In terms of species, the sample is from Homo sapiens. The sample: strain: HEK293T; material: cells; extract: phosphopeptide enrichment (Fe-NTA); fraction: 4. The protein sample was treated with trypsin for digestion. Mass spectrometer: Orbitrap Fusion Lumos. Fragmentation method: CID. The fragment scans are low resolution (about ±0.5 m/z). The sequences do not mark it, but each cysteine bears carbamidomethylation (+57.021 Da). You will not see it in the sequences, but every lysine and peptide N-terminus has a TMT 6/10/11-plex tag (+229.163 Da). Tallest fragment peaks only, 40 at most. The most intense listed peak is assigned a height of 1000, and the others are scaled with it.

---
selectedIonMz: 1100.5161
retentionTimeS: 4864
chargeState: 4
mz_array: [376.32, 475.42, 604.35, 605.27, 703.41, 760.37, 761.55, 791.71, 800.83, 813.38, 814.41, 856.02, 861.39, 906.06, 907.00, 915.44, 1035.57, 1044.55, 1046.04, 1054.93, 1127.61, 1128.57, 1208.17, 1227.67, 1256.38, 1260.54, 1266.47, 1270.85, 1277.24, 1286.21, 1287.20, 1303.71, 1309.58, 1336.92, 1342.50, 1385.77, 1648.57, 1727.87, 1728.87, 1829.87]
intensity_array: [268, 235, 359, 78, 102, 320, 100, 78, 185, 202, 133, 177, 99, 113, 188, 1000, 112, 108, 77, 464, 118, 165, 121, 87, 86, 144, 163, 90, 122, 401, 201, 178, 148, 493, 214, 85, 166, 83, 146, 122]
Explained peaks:
- y1+, 376.32
- y2+, 475.42
- y3+, 604.35
- y4+, 703.41
- y5+, 760.37
- y6+, 861.39
- y20++, 1286.21
- y21++, 1336.92
- b6+, 813.38
- b14+, 1727.87
- b15++, 915.44
- y17-H2O++, 1128.57
- y20-H2O++, 1277.24
- y31-H3PO4++, 1829.87
- b18-H2O++, 1054.93
- a10+, 1227.67
- b9+ or b19++, 1127.61
- y3+ isotope, 605.27
- y5+ isotope, 761.55
- b6+ isotope, 814.41
Best hit: VQGEAVSNIQENTQTPTVQEES[+79.9663]EEEEVDETGVEVK (0.45); or VQGEAVSNIQENTQT[+79.9663]PTVQEESEEEEVDETGVEVK (0.25); or VQGEAVSNIQENTQTPT[+79.9663]VQEESEEEEVDETGVEVK (0.10); or VQGEAVSNIQENTQTPTVQEESEEEEVDET[+79.9663]GVEVK (0.05)
Source protein: Nascent polypeptide-associated complex subunit alpha (NACA, Q13765); Observed mass: 4398.035 Da